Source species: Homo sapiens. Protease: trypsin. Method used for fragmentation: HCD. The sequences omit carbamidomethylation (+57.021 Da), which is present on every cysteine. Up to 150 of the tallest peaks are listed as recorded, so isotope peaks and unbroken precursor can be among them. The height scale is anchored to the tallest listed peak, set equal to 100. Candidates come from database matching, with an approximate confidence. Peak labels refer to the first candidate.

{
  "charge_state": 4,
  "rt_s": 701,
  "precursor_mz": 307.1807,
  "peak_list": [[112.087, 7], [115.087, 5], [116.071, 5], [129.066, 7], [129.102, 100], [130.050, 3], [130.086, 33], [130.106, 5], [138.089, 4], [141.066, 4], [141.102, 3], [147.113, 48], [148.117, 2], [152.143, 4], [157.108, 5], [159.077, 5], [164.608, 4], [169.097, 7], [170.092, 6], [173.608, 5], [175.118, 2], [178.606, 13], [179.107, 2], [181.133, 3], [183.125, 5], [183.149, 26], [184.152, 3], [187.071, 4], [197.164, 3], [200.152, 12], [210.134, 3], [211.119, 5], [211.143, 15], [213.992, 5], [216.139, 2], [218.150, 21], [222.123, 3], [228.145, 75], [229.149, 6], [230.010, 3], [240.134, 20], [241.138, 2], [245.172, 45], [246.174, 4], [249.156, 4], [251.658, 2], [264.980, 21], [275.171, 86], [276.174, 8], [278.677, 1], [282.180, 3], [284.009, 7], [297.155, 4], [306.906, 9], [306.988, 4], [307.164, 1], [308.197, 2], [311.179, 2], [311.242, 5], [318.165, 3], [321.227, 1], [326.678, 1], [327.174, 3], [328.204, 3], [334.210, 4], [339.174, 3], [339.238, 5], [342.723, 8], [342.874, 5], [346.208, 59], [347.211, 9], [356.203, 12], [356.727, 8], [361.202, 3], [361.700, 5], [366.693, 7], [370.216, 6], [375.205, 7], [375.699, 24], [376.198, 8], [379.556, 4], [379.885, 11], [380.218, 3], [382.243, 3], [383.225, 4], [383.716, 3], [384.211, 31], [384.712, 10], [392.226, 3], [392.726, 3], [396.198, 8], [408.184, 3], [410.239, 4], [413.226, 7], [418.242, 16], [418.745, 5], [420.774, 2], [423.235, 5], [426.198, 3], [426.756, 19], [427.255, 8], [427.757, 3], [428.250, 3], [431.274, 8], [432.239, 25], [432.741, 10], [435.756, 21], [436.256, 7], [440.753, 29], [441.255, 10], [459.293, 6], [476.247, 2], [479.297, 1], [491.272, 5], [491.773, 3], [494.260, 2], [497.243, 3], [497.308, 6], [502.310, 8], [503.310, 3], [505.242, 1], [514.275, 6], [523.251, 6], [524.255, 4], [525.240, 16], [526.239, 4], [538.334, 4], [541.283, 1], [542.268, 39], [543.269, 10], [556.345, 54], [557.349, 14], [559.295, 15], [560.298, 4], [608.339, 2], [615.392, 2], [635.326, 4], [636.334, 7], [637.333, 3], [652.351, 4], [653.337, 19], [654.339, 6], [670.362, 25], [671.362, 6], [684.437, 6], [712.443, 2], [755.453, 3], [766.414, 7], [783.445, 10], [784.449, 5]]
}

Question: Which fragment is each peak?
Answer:
  147.113 y1 +K
  218.150 y2 +A
  275.171 y3 +G
  138.089 y3^2
  346.208 y4 +A
  173.608 y4^2
  459.293 y5 +L
  556.345 y6 +P
  278.677 y6^2
  684.437 y7 +K
  342.723 y7^2
  435.756 y9^2 +GE
  228.145 b2 +RA
  356.203 b3 +Q
  178.606 b3^2
  413.226 b4 +G
  542.268 b5 +E
  670.362 b6 +K
  384.211 b7^2 +P
  440.753 b8^2 +L
  129.102 y1-18
  130.086 y1-17
  334.210 y7-17^2
  491.272 y10-17^2
  210.134 b2-18
  211.119 b2-17
  339.174 b3-17
  170.092 b3-17^2
  396.198 b4-17
  525.240 b5-17
  652.351 b6-18
  653.337 b6-17
  326.678 b6-18^2
  327.174 b6-17^2
  375.205 b7-18^2
  375.699 b7-17^2
  432.239 b8-17^2
  200.152 a2
  514.275 a5
  129.066 AG internal
  159.077 GE-28 internal
  183.149 PL-28 internal
  187.071 GE internal
  211.143 PL internal
  282.180 PLA internal
  339.238 KPL internal
  410.239 PLAGA internal
  112.087 immonium R-17
  130.106 y1-18 13C
  148.117 y1 13C
  179.107 b3^2 13C
  184.152 PL-28 internal 13C
  229.149 b2 13C
  276.174 y3 13C
  347.211 y4 13C
  376.198 b7-17^2 13C
  384.712 b7^2 13C
  432.741 b8-17^2 13C
  436.256 y9^2 13C
  441.255 b8^2 13C
  491.773 y10-17^2 13C
  526.239 b5-17 13C
  543.269 b5 13C
  557.349 y6 13C
  654.339 b6-17 13C
  671.362 b6 13C

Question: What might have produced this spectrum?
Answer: RAQGEKPLAGAK (very strong, 99%)

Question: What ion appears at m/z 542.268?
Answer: At m/z 542.268 the ion is b5, which denotes the first 5 residues (RAQGE), charge 1+.

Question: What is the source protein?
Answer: S-adenosylhomocysteine hydrolase-like protein 1 (AHCYL1, O43865), residues 136 to 147 (other genes whose proteins hold it: 1).